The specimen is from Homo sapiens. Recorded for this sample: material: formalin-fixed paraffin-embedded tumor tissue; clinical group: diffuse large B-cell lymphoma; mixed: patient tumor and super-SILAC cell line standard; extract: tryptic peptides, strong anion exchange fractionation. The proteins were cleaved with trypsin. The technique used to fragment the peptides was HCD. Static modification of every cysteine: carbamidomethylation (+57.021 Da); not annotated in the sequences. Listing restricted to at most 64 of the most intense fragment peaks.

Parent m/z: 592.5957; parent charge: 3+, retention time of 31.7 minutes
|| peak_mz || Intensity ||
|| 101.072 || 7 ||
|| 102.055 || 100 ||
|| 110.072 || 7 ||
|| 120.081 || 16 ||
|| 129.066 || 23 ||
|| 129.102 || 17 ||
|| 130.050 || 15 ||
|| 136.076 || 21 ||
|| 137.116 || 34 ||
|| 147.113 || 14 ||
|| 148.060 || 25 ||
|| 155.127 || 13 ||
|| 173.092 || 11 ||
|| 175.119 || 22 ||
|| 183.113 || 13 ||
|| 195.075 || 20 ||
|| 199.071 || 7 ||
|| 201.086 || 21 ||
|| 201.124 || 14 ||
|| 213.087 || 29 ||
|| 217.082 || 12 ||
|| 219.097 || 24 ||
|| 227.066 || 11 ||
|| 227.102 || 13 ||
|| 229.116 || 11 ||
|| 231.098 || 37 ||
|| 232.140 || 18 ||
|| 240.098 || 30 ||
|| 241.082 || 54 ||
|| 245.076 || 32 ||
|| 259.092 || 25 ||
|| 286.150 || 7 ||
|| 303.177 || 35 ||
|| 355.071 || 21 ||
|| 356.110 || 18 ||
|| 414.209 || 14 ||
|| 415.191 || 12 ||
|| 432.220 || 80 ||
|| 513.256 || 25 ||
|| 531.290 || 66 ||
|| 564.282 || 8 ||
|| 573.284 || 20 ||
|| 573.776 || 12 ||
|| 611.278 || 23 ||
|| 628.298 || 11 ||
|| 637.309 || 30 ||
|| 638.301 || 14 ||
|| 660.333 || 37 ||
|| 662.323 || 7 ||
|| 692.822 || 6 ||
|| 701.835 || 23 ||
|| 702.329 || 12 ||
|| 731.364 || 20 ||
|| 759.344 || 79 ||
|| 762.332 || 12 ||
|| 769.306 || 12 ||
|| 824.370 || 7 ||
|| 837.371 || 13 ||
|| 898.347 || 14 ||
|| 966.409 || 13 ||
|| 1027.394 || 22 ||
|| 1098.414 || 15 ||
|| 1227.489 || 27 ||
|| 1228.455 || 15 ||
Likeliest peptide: EEDEQREEAQ[Deamidated]VEAGR
Confidence: 99%
Alternative assignments: -
Modifications: deamidation on Q10; Molecular formula: C69H110N22O33; Monoisotopic mass: 1774.7606 Da; Bond coverage: 11 of 14; Source protein: Rho GTPase-activating protein 30 (ARHGAP30, Q7Z6I6); Position in protein: 753-767
Fragment ions:
- 175.119: y1
- 232.140: y2
- 303.177: y3
- 432.220: y4
- 531.290: y5
- 660.333: y6
- 731.364: y7
- 573.284: y10++
- 637.309: y11++
- 701.835: y12++
- 759.344: y13++
- 259.092: b2
- 286.150: y3-NH3
- 414.209: y4-H2O
- 415.191: y4-NH3
- 564.282: y10-H2O++
- 628.298: y11-H2O++
- 692.822: y12-H2O++
- 241.082: b2-H2O
- 356.110: b3-H2O
- 769.306: b6-H2O
- 898.347: b7-H2O
- 1027.394: b8-H2O
- 1098.414: b9-H2O
- 1227.489: b10-H2O
- 1228.455: b10-NH3
- 102.055: a1
- 231.098: a2
- 129.066: internal-AG
- 173.092: internal-EA-CO
- 201.086: internal-EA
- 201.124: internal-Q[Deamidated]V-CO
- 217.082: internal-ED-CO
- 227.066: internal-ED-H2O
- 229.116: internal-Q[Deamidated]V
- 245.076: internal-ED
- 101.072: immonium Q